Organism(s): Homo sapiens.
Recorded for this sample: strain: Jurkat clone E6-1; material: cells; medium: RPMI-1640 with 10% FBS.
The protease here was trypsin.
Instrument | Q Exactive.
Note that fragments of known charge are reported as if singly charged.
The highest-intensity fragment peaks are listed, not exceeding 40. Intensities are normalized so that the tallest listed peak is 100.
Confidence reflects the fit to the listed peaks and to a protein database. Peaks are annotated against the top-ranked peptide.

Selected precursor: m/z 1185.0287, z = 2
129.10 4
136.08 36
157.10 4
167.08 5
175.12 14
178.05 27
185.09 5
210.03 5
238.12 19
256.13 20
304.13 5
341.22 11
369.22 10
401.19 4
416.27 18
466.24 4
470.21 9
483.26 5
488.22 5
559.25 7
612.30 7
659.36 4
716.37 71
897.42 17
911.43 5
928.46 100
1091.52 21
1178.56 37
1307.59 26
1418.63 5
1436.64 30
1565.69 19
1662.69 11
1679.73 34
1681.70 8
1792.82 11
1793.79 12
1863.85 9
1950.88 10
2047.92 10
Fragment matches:
y1 175.12
y4 416.27
y6 659.36
y7 716.37
y9 928.46
y10 1091.52
y11 1178.56
y12 1307.59
y13 1436.64
y14 1565.69
y15 1679.73
y16 1792.82
y17 1863.85
y18 1950.88
y19 2047.92
y9-NH3 911.43
y13-H2O 1418.63
y15-NH3 1662.69
b3-H2O 304.13
b4-H2O 401.19
b5-H2O 488.22
b6-H2O 559.25
int. PS-CO 157.10
int. PS-H2O 167.08
int. PS 185.09
int. PSA-H2O 238.12
int. PSA 256.13
int. PSAI 369.22
int. PSAIN 483.26
int. PSAINE 612.30
immonium Y 136.08
Match: ASYPSAINEEESYPDGNEGAIR
Estimated probability: 99%
Other candidates: none in contention
Modifications: none | Elemental formula: C100H149N27O40 | Mass error: -1.1 ppm | Protein: Guanine nucleotide exchange protein SMCR8 (SMCR8, Q8TEV9) | Species: Homo sapiens | Observed mass: 2368.043 Da | Residues the ladder does not order: A1-Y3, P14-D15, N17-E18, G19-I21